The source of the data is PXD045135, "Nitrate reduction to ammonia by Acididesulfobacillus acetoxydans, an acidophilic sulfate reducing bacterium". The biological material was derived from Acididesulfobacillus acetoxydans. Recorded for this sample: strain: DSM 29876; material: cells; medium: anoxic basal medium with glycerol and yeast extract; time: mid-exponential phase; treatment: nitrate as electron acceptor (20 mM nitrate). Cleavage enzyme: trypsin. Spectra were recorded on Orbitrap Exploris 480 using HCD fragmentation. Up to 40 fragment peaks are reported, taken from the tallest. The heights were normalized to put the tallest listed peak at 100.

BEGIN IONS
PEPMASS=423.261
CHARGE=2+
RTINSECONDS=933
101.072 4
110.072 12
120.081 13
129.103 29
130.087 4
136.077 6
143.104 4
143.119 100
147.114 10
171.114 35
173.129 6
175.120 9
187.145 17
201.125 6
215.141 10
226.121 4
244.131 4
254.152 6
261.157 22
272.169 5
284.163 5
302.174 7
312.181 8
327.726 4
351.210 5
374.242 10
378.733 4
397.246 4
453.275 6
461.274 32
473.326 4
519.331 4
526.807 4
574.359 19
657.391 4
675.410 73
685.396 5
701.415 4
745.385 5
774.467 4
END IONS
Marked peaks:
| m/z | ion |
|---|---|
| 147.11 | y1 |
| 261.16 | y2 |
| 374.24 | y3 |
| 461.27 | y4 |
| 574.36 | y5 |
| 675.41 | y6 |
| 171.11 | b2 |
| 129.10 | y1-H2O |
| 130.09 | y1-NH3 |
| 244.13 | y2-NH3 |
| 657.39 | y6-H2O |
| 378.73 | y7-H2O++ |
| 254.15 | b3-H2O |
| 143.12 | a2 |
| 173.13 | internal VT-CO |
| 187.15 | internal TL-CO |
| 201.13 | internal VT |
| 215.14 | internal TL |
| 284.16 | internal TLS-H2O |
| 302.17 | internal TLS |
Interpretation: AVTLSLNK
Chance of being right: 99%
Mods: none | Matched intensity: 78% | Protein: OsmC protein (DEACI_2535, A0A8S0Y3A5) | Residues: 108-115 | Taxon: Acididesulfobacillus acetoxydans | Precursor neutral mass: 844.507 Da | Stretches of unproven order: A1-V2